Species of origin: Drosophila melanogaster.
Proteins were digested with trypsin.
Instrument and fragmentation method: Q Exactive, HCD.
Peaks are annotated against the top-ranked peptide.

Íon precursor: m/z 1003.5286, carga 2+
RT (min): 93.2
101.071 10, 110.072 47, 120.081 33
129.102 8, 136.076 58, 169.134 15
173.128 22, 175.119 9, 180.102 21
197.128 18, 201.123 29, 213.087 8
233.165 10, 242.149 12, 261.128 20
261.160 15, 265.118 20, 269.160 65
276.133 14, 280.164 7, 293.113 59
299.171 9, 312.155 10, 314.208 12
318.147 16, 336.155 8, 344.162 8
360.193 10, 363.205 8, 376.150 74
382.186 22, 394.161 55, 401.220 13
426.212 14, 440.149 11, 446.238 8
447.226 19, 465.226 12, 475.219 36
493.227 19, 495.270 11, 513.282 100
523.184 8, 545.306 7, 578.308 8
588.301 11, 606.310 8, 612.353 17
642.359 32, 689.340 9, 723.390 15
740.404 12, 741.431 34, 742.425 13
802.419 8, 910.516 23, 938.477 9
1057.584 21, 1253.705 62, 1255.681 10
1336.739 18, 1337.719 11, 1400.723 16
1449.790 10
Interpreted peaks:
mz,ion
269.160,y2+
513.282,y4+
612.353,y5+
740.404,y6+
910.516,y8+
1057.584,y9+
1253.705,y11+
1400.723,y12+
293.113,b2+
394.161,b3+
493.227,b4+
606.310,b5+
495.270,y4-H2O+
723.390,y6-NH3+
1336.739,y12-CH4SO+
376.150,b3-H2O+
475.219,b4-H2O+
588.301,b5-H2O+
265.118,a2+
169.134,PV-CO internal
173.128,TV-CO internal
197.128,PV internal
201.123,TV internal
242.149,IQ internal
261.128,IM(ox) internal
299.171,GIQ internal
314.208,TVI internal
344.162,M(ox)PV internal
360.193,VIM(ox) internal
382.186,PFH internal
401.220,PVFG internal
446.238,FGIQ internal
642.359,PVFGIQ internal
101.071,immonium Q
110.072,immonium H
120.081,immonium F
136.076,immonium Y
Best candidate: YETVIM(ox)PVFGIQVPFHI
How sure: 0.99
Mods: oxidation on M6 | Calculated mass: 2005.0383 Da | Precursor mass error: +2.2 ppm | Cleavages seen: 11 of 16 | Protein: FACT complex subunit spt16 (dre4, Q8IRG6) | Location: 541-557 | Measured neutral mass: 2005.043 Da | Order not fixed by the main ion series: Y1-E2, P7-V8, G10-I11, P14-F15, H16-I17